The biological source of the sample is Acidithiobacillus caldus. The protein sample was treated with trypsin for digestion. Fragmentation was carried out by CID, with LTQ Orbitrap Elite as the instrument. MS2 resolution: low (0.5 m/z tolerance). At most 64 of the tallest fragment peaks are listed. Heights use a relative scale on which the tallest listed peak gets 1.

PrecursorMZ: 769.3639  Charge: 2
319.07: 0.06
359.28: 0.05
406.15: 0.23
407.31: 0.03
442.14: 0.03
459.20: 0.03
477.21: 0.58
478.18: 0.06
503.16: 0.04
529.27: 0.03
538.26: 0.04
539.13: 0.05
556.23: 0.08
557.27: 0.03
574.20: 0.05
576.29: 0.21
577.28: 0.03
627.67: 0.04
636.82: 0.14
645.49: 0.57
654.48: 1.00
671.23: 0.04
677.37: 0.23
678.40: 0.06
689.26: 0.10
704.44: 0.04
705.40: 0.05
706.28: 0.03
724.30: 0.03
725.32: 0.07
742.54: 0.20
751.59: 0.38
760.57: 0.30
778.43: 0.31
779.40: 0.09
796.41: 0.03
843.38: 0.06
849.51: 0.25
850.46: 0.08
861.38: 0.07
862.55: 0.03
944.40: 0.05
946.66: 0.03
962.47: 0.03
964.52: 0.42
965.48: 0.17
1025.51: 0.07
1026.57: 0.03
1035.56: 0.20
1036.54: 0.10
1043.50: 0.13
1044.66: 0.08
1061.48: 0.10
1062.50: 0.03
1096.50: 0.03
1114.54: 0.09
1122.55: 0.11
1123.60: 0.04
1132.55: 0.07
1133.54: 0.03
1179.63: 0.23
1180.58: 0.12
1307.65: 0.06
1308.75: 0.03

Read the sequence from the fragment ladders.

Since the precursor at m/z 769.3639 has charge 2+, its neutral mass is 1536.713 Da.

y series from the C-terminal end, starting value H2O + H+ (19.018):
y(n) 319.07: +300.05 = a gap, perhaps H + Y, or N + W
y(n) 406.15: +87.08 = S
y(n) 477.21: +71.06 = A
y(n) 576.29: +99.08 = V
y(n) 677.37: +101.08 = T
y(n) 778.43: +101.06 = T
y(n) 849.51: +71.08 = A
y(n) 964.52: +115.01 = D
y(n) 1035.56: +71.04 = A
y(n) 1122.55: +86.99 = S
y(n) 1179.63: +57.08 = G
y(n) 1307.65: +128.02 = K/Q
Gap from the last y ion to MH+: 230.07 = a gap, perhaps D + D, or E + T, or M + V

b series from the N-terminal end, starting value H+ (1.007):
b(n) 359.28: +358.27 = an unassigned stretch
b(n) 503.16: +143.88 = a gap, perhaps G + S
b(n) 574.20: +71.04 = A
b(n) 689.26: +115.06 = D
b(n) 861.38: +172.12 = a gap, perhaps A + T, or D + G
b(n) 962.47: +101.09 = T
b(n) 1061.48: +99.01 = V
b(n) 1132.55: +71.07 = A

Reading, N- to C-terminus: {230.07}(K/Q)GSADATTVAS{300.05} (unresolved stretches are given as masses).

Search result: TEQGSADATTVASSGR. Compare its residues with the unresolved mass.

- TE: calculated 230.090, observed 230.07
- SGR: calculated 300.155, observed 300.05
The whole peptide comes to 1536.702 Da, against 1536.713 measured.

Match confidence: confident
Matched peaks:
654.48 y14^2+
477.21 y5
645.49 y14-H2O^2+
964.52 y10
778.43 y8
760.57 precursor-H2O^2+
849.51 y9
406.15 y4
1179.63 y13
677.37 y7
576.29 y6
1035.56 y11
965.48 y10 isotope
1043.50 b11-H2O
1180.58 y13 isotope
1122.55 y12
689.26 b7
1061.48 b11
1036.54 y11 isotope
1114.54 b12-H2O
779.40 y8 isotope
1044.66 b11-H2O isotope
850.46 y9 isotope
556.23 b6-H2O
861.38 b9
1132.55 b12
478.18 y5 isotope
319.07 y3
678.40 y7 isotope
1307.65 y14
843.38 b9-H2O
574.20 b6
359.28 b3
944.40 b10-H2O
503.16 b5
1123.60 y12 isotope
671.23 b7-H2O
407.31 y4 isotope
1308.75 y14 isotope
577.28 y6 isotope
459.20 y5-H2O
1062.50 b11 isotope
962.47 b10
1133.54 b12 isotope
862.55 b9 isotope